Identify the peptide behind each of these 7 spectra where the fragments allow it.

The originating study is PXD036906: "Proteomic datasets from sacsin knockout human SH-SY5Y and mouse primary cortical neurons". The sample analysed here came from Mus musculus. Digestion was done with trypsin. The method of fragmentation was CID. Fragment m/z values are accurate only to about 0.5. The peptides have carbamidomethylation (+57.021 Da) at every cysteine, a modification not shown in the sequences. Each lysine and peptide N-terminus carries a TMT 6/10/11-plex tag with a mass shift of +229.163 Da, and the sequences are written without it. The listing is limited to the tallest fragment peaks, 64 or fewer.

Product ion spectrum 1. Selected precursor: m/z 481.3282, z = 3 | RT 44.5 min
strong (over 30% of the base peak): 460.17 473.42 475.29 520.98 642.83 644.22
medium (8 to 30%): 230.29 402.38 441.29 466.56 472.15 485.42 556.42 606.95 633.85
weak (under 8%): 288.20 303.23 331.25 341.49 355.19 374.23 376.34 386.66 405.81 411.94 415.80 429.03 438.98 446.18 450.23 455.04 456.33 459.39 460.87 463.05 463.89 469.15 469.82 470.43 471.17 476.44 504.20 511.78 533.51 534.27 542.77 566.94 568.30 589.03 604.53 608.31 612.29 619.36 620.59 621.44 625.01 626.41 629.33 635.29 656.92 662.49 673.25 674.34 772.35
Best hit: TAPLKPK (95%)
Peak identities: y1 at 376.34, y2 at 473.42, y5++ at 520.98, y6++ at 556.42, b1 at 331.25, b2 at 402.38, b5++ at 485.42, prec-H2O+++ at 475.29

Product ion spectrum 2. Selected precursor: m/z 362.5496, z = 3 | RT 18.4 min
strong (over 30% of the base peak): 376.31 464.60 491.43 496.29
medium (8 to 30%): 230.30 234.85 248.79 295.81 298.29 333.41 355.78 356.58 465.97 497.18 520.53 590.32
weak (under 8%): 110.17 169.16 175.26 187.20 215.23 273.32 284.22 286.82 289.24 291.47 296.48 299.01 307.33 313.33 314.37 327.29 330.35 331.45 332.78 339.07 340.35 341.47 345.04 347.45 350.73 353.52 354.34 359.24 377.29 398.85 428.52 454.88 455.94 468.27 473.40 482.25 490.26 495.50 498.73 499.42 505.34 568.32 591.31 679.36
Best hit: none found

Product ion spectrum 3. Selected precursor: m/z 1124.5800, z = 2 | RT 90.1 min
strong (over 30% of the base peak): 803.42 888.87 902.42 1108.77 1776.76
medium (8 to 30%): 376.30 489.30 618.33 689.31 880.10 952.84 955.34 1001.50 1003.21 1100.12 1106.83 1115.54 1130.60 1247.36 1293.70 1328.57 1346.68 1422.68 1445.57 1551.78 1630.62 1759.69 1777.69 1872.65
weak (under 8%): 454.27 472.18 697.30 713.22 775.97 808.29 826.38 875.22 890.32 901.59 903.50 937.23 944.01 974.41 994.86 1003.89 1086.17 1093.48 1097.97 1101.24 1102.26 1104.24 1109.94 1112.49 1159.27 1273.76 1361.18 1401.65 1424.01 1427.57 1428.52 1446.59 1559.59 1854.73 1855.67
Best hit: no reliable match

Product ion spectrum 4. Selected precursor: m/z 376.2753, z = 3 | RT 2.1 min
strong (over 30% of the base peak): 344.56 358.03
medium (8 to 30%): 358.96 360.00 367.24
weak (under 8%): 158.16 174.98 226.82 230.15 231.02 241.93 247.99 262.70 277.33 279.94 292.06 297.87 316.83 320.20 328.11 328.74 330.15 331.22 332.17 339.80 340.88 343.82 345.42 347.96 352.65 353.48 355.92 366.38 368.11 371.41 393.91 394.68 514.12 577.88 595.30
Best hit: unknown

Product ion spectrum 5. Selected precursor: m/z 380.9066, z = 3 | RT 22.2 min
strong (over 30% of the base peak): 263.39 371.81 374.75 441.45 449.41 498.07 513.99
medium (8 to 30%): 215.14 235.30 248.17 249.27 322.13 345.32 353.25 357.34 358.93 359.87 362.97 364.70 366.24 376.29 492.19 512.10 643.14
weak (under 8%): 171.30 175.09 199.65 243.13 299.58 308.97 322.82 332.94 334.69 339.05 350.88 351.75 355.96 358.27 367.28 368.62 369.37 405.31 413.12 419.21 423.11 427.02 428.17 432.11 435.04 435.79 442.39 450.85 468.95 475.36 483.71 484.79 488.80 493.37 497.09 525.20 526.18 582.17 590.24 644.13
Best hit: none found

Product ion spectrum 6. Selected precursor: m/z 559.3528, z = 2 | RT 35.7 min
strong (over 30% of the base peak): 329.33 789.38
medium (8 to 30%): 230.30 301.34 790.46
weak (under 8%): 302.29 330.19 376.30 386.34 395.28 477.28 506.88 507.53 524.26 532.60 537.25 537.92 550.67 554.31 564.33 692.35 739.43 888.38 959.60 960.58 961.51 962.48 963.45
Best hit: VPAASSK (50%)
Peak identities: y1 at 376.30, y6 at 789.38, y6++ at 395.28, b1 at 329.33, a1 at 301.34, y6 isotope at 790.46

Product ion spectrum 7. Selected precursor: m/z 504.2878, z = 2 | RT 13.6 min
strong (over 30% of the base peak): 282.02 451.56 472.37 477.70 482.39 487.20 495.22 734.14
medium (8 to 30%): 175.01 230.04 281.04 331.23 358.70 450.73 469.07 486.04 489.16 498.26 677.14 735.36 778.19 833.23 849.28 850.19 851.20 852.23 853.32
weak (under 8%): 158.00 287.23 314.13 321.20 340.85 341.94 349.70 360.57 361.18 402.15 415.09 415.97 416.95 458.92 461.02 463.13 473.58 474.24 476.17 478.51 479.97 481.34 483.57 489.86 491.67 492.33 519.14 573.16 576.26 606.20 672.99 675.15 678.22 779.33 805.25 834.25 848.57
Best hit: TASSTGVR (85%)
Peak identities: y1 at 175.01, y5 at 519.14, y6 at 606.20, b2 at 402.15, b3 at 489.16, b4 at 576.26, b6 at 734.14, b7 at 833.23, y1-NH3 at 158.00, y3-NH3 at 314.13, y4-NH3 at 415.09, a3 at 461.02, y3 or b1 at 331.23, y7 or b5 at 677.14, prec-H2O++ at 495.22, b7 isotope at 834.25